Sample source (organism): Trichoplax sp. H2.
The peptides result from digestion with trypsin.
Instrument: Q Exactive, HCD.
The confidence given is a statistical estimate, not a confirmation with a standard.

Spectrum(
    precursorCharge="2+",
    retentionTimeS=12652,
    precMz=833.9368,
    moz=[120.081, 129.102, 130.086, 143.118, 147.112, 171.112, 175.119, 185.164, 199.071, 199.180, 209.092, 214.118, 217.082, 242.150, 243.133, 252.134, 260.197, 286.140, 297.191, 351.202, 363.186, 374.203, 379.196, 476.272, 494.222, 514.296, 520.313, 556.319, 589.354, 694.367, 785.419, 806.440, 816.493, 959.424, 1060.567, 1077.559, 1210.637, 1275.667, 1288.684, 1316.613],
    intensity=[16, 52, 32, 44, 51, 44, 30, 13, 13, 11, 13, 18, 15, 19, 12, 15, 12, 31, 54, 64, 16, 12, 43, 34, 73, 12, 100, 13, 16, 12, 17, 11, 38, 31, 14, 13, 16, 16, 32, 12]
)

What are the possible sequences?
[-17.0265]-QPAVDLDEPAKPYIK, 0.99

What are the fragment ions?
y1 +K 147.112
y2 +I 260.197
y4 +PY 520.313
y7 +PAK 816.493
y9 +DE 1060.567
y11 +DL 1288.684
y12(2+) +V 694.367
b2 +[-17.0265]-QP 209.092
b4 +AV 379.196
b5 +D 494.222
y1-18 129.102
y1-17 130.086
a3 252.134
a4 351.202
AVD internal 286.140
PAK internal 297.191

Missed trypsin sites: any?
Zero.

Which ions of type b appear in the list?
b2, b4 and b5.

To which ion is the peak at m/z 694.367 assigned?
That's y12(2+) at m/z 694.367, in other words the last 12 residues (VDLDEPAKPYIK), charge 2+.

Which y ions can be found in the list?
y1, y2, y4, y7, y9, y11 and y12.